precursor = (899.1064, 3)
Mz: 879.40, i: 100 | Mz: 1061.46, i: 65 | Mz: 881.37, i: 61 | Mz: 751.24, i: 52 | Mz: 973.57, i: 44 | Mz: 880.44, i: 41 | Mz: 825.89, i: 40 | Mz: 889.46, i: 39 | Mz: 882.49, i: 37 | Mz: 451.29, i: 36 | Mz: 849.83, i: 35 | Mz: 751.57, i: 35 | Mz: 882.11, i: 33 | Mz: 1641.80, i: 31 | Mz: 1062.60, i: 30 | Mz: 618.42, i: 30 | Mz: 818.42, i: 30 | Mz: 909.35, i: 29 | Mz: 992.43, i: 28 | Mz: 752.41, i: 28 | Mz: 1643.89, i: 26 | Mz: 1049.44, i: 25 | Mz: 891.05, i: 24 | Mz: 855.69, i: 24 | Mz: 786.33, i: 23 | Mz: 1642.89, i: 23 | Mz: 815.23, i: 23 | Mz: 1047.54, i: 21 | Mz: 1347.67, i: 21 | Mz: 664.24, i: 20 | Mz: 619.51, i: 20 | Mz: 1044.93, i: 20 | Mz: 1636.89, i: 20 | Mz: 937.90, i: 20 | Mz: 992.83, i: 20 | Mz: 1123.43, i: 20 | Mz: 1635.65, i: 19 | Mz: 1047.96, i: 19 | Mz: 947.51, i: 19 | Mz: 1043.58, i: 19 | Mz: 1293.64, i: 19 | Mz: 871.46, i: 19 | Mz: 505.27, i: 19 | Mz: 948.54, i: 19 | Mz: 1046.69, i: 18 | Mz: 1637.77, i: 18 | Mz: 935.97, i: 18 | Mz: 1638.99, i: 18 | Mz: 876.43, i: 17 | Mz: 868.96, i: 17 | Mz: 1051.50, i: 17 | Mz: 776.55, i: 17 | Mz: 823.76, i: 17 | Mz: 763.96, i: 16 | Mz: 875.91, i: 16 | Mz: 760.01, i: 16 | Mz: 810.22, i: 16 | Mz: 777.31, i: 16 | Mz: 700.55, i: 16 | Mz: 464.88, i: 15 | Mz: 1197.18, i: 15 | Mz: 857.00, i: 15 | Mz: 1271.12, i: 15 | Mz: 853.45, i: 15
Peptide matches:
#1 [TMTpro]-EALSAIGDPDDEEGIGAGSGVEFR (highly likely)
Chemical formula: C108[13C]7H180N28[15N]2O44
Precursor mass error: +1.1 ppm
Intensity explained: 36%
Bonds covered: 12 of 23
Protein match: Molybdopterin molybdenumtransferase (KY5_3382c, A0A291Q9C8)
Protein positions: 294-317
Taxon: Streptomyces formicae
Observed mass: 2694.297 Da
Explained peaks:
- 451.29: y3
- 505.27: b2
- 618.42: b3
- 751.24: y7
- 776.55: b5
- 823.76: b13^2+
- 871.46: b6-18
- 879.40: y9
- 880.44: y9 iso1
- 889.46: b6
- 909.35: b15^2+
- 937.90: b16^2+
- 992.43: y10
- 1043.58: b8-18
- 1044.93: b19^2+
- 1049.44: y11
- 1061.46: b8
- 1062.60: b8 iso1

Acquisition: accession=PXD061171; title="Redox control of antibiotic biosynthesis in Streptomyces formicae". The sample under study is from Streptomyces formicae. The sample: material: whole-cell biomass; medium: SFM agar; time: 5 days growth. The proteins were cleaved with trypsin. MS instrument: Orbitrap Eclipse | fragmentation: CID. Fragment tolerance: 0.5 m/z.